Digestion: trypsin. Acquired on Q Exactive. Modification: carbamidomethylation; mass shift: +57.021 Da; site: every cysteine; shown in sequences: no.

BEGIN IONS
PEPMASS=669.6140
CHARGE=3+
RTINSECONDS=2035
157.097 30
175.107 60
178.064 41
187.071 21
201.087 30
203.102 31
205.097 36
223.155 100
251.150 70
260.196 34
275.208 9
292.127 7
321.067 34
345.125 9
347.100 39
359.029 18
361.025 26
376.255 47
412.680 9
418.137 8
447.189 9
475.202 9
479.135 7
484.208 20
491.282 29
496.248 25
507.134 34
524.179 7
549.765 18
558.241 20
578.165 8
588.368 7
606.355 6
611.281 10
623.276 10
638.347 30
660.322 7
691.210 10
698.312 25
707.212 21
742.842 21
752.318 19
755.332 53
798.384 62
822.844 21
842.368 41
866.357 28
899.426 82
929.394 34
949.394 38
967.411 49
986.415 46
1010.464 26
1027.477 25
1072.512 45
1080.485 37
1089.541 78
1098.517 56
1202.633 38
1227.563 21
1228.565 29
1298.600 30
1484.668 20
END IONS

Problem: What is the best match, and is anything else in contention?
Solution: TTCCGEAEAQTCFDTKK (99%)

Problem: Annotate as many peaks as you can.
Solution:
  275.208 y2
  376.255 y3
  491.282 y4
  638.347 y5
  798.384 y6
  899.426 y7
  1027.477 y8
  1098.517 y9
  549.765 y9 2+
  1227.563 y10
  1298.600 y11
  1484.668 y13
  742.842 y13 2+
  822.844 y14 2+
  203.102 b2
  1010.464 y8-NH3
  345.125 b3-H2O
  691.210 b6-H2O
  175.107 a2
  347.100 int CGE
  418.137 int CGEA
  479.135 int TCCG
  507.134 int CCGE
  524.179 int TCFD
  1228.565 y10 isotope

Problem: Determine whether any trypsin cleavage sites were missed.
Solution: 1 missed: after K16.

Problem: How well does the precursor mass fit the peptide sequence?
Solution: The calculated value is m/z 669.6133, and the resulting error is +1.1 ppm.